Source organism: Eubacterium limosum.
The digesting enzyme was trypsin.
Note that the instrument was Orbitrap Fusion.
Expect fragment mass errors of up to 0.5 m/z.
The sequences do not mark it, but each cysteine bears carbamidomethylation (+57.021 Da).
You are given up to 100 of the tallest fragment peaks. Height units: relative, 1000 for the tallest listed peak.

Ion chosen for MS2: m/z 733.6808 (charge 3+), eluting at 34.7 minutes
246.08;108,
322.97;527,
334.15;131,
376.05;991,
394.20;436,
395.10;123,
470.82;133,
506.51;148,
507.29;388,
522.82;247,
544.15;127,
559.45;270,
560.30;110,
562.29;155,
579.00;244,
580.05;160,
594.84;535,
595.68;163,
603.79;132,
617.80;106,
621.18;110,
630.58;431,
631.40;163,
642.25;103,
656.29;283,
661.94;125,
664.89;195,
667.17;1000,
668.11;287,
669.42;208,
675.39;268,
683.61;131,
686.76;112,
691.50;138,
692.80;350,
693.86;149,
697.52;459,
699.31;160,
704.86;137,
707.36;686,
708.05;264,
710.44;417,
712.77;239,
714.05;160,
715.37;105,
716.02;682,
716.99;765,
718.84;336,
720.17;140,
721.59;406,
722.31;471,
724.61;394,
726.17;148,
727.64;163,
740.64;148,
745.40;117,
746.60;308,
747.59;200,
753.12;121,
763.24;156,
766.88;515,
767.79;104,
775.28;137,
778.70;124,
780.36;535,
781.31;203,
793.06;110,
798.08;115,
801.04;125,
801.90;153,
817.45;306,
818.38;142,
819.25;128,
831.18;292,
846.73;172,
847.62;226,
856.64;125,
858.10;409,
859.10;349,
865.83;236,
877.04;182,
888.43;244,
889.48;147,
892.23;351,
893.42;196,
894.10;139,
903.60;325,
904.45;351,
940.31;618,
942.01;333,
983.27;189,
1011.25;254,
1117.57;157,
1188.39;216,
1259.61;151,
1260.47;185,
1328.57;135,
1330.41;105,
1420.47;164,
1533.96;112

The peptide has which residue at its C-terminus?
Lysine, written K.

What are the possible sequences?
IGYLDLAAANDAACICLCSK
Estimated probability: 99%

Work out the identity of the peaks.
b3 = 334.15; y3 = 394.20; y3 isotope = 395.10; y7^2+ = 470.82; y4 = 507.29; b11^2+ = 559.45; b5 = 562.29; b12^2+ = 594.84; b13^2+ = 630.58; y11^2+ = 656.29; y5 = 667.17; y5 isotope = 668.11; b6 = 675.39; b14^2+ = 710.44; y14^2+ or y6-17 = 763.24; b15^2+ = 766.88; y6 = 780.36; y6 isotope = 781.31; b8 = 817.45; b8 isotope = 818.38; y16^2+ = 877.04; b9 = 888.43; b9 isotope = 889.48; b17^2+ = 903.60; y7 = 940.31; b11 = 1117.57; b13 = 1259.61

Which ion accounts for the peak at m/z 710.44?
The signal at m/z 710.44 corresponds to b14^2+, namely the first 14 residues (IGYLDLAAANDAAC), charge 2+.

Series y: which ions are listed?
y3, y4, y5, y6, y7, y11 and y16.